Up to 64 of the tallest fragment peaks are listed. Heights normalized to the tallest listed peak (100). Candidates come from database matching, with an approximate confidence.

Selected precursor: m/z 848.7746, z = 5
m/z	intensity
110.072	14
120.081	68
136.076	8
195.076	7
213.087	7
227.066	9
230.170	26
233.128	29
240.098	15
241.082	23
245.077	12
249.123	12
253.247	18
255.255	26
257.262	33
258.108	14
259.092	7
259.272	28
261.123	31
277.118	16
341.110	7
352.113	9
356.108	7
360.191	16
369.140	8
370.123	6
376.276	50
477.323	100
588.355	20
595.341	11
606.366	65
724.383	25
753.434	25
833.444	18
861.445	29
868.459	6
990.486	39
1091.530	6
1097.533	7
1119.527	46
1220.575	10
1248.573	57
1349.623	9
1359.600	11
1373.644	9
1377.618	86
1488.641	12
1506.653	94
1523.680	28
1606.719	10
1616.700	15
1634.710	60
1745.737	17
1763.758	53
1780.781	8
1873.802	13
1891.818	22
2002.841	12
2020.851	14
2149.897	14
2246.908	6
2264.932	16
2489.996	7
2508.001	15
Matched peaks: imm(H) (110.07); imm(F) (120.08); imm(Y) (136.08); internal ED-H2O (227.07); cleaved tag (230.17); internal PY-CO (233.13); internal EQ-H2O (240.10); internal EE-H2O (241.08); internal ED (245.08); internal FE-CO (249.12); internal EQ (258.11); internal EE (259.09); internal PY (261.12); internal FE (277.12); internal PYV (360.19); y1 (376.28); y2 (477.32); y3-H2O (588.36); b2 (595.34); y3 (606.37); b3 (724.38); y4 (753.43); a4 (833.44); b4 (861.45); y5 (868.46); b5 (990.49); a6 (1091.53); y7 (1097.53); b6 (1119.53); a7 (1220.58); b7 (1248.57); a8 (1349.62); b8-H2O (1359.60); y9 (1373.64); b8 (1377.62); b9-H2O (1488.64); b9 (1506.65); a10 (1606.72); b10-H2O (1616.70); b10 (1634.71); b11-H2O (1745.74); b11 (1763.76); b12-H2O (1873.80); b12 (1891.82); b13-H2O (2002.84); b13 (2020.85); b14 (2149.90); b15-H2O (2246.91); b15 (2264.93); b17-H2O (2490.00); b17 (2508.00)
Proposed sequence: [TMT6plex]-HK[Succinyl]EHEEEEEQEQEEDENPYVFEDNDFETK[TMT6plex]
ID confidence: 0.85
PTMs: a TMT 6/10/11-plex tag on the N-terminus, succinylation on K2 and a TMT 6/10/11-plex tag on K29
Cleavages seen: 22 of 28
Protein: p54 protein (p54, O49927)
Protein positions: 73-101
Organism: Pisum sativum
Neutral mass: 4238.837 Da
Order taken from the database: H1-K2, E16-N17, P18-V20, F21-E22, D23-N24

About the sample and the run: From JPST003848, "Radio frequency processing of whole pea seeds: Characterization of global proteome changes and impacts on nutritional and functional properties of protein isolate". In terms of species, the sample is from Lathyrus oleraceus subsp. oleraceus. Recorded for this sample: material: seed protein isolate. The protein sample was treated with trypsin for digestion. For these measurements the instrument was Q Exactive.